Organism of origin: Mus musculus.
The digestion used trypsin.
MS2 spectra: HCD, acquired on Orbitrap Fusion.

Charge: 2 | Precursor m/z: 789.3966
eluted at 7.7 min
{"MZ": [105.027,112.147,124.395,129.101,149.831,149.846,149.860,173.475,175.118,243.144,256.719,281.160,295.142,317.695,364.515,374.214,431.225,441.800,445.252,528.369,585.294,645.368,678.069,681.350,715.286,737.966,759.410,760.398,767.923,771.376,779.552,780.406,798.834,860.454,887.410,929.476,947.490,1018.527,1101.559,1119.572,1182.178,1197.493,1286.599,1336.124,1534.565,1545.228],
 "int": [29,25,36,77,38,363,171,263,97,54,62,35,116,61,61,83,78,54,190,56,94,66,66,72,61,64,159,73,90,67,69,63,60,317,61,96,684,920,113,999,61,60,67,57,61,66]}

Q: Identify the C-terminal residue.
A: Arginine, R.

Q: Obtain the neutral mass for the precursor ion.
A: Neutral mass = 2 × (m/z − 1.00728) = 1576.779 Da.

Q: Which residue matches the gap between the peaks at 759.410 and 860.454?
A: Difference 101.044, in line with threonine (T) (residue mass 101.048).

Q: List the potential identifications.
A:
1) (+42.01)-SSK(+114.04)TASTNSIAQAR - 99%

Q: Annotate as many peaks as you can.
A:
y1: 175.118
y3: 374.214
a3: 431.225
y4: 445.252
y6: 645.368
y7: 759.410
y8: 860.454
y9-H2O: 929.476
y9: 947.490
y10: 1018.527
y11-H2O: 1101.559
y11: 1119.572

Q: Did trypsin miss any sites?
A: None present.